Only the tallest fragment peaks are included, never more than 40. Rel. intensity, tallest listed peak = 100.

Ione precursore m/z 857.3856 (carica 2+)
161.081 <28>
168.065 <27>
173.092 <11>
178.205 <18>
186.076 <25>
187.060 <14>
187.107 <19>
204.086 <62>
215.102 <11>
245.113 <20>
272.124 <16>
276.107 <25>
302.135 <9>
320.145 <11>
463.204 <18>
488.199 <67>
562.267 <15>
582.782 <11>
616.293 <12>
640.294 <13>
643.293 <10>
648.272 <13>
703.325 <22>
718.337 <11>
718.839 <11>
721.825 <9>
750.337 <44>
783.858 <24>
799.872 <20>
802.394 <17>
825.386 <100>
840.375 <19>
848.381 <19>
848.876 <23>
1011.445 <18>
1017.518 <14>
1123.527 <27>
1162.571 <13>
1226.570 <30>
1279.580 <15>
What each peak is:
a2: 187.107
b2: 215.102
b3: 272.124
y5: 488.199
y11^2: 582.782
y6: 616.293
y12^2: 640.294
y7: 703.325
y14-64^2: 718.337
y14-64^2 iso1: 718.839
y13^2: 721.825
y14^2: 750.337
b15^2: 783.858
y15^2: 799.872
y8: 802.394
precursor-64^2: 825.386
precursor-18^2: 848.381
precursor-17^2: 848.876
b9: 1011.445
y10: 1017.518
b11-64: 1162.571
b11: 1226.570
y12: 1279.580
Assignment: DVGYDM[Oxidation]SKVSKPAGDE, probability 99%
Mods: oxidation on M6
Calculated mass: 1712.7563 Da
Mass error: +0.2 ppm
Share of listed intensity explained: 61%
Cleavages seen: 11 of 15
Source protein: Uncharacterized protein (PHYPA_012035, A9U2E8)
Precursor neutral mass: 1712.757 Da

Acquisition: Source species: Physcomitrium patens. Experimental condition: material: gametophore; extract: endogenous peptides. Digestion enzyme: none used. Acquired on Q Exactive HF with HCD.